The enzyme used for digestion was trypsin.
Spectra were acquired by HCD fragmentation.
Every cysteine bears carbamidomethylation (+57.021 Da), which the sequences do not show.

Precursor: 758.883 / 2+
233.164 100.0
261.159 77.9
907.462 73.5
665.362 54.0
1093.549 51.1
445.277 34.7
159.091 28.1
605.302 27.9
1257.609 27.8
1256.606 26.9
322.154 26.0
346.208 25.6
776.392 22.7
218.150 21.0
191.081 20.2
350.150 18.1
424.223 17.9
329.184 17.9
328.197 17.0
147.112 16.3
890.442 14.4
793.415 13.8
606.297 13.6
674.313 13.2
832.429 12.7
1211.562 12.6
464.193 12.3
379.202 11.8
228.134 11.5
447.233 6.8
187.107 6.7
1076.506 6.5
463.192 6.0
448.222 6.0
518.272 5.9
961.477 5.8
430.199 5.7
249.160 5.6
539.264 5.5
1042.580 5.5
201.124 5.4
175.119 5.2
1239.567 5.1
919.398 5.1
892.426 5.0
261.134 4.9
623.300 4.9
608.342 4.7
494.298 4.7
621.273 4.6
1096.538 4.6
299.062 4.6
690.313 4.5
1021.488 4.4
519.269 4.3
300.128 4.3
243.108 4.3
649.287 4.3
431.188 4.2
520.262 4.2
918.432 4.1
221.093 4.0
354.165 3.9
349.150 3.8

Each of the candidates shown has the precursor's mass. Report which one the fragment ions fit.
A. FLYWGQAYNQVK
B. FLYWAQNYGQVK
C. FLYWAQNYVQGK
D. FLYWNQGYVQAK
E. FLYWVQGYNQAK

D, i.e. FLYWNQGYVQAK.

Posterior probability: 99%
Identified fragments:
mz,ion
147.112,y1+
159.091,imm W
201.124,y2-NH3+
218.150,y2+
221.093,int GY
228.134,int VQ
233.164,a2+
243.108,int NQ
261.159,b2+
300.128,int NQG
322.154,int YW-CO
328.197,y3-H2O+
329.184,y3-NH3+
346.208,y3+
349.150,int QGY
350.150,int YW
424.223,b3+
445.277,y4+
448.222,int QGYV
463.192,int NQGY
464.193,int YWN
608.342,y5+
665.362,y6+
776.392,y7-NH3+
793.415,y7+
890.442,y8-NH3+
907.462,y8+
1076.506,y9-NH3+
1093.549,y9+
1256.606,y10+
1257.609,y10+ iso1